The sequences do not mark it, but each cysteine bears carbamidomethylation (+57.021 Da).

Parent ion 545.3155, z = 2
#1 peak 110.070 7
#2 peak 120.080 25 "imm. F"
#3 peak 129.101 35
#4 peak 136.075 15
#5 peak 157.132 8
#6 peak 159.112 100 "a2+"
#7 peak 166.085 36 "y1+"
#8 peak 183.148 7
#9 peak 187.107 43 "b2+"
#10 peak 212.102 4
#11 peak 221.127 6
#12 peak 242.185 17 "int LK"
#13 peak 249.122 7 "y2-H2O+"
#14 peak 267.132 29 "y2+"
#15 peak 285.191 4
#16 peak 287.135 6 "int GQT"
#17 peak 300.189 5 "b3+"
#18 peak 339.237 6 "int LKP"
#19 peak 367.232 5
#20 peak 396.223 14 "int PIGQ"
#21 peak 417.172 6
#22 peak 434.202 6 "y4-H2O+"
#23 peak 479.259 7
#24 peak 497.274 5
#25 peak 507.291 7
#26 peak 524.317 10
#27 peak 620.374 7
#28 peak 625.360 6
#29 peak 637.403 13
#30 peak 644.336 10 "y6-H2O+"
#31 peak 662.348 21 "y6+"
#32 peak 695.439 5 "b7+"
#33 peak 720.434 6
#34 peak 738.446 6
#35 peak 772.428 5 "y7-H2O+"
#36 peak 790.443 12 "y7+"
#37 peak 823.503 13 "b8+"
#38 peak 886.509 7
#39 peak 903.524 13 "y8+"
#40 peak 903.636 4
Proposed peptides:
* SVLKPIGQTF (prob. 99%)
Mods: none
Theoretical neutral mass: 1088.6230 Da
Precursor error: -6.0 ppm
Intensity explained: 68%
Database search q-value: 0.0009
Source protein: Enoyl-[acyl-carrier-protein] reductase [NADH] (fabV, A5FE91)
Position in protein: 154-163
Organism: Flavobacterium johnsoniae
Peptide ends: one end was not made by the enzyme

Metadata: Species sampled: Flavobacterium johnsoniae UW101. Experimental condition: strain: UW101; material: soluble fraction; extract: SDS-PAGE gel bands, trypsin digest. Enzyme used for proteolysis: trypsin. Instrument of acquisition: Orbitrap Fusion Lumos.